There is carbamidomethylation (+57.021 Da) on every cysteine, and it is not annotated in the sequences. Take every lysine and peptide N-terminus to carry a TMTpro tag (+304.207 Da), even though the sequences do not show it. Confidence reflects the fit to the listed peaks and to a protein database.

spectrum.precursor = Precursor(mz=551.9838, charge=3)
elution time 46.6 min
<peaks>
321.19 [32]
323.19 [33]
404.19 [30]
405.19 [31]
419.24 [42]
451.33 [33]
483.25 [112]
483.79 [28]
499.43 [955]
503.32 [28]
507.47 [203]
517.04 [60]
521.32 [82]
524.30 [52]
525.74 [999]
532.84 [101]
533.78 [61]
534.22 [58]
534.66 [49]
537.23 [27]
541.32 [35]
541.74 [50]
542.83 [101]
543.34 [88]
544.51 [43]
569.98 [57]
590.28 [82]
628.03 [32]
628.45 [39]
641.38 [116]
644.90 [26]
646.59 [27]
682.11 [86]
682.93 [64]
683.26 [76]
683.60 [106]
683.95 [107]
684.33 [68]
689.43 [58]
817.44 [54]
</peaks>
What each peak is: 404.19 (y(4)); 503.32 (y(5)); 590.28 (y(6)); 689.43 (y(7)); 817.44 (y(8)); 507.47 (y(10)++); 542.83 (y(11)++); 499.43 (b(2)); 641.38 (b(4)); 321.19 (b(4)++); 419.24 (b(6)++); 483.25 (b(7)++); 532.84 (b(8)++)
Best hit: HGAAPVQVSVTGAR [very high, 99%]
Theoretical neutral mass: 1652.9283 Da; Intensity explained: 44%; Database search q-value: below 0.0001; Protein match: histidine kinase (KY5_8111c, A0A291QN40); Position in protein: 330-343; Organism: Streptomyces formicae; Precursor neutral mass: 1652.930 Da

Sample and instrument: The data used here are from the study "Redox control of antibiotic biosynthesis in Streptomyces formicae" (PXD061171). Material from Streptomyces formicae was analysed. Cleaved with trypsin. The instrument in this experiment was Orbitrap Eclipse; ions were fragmented by CID. Expect fragment mass errors of up to 0.5 m/z.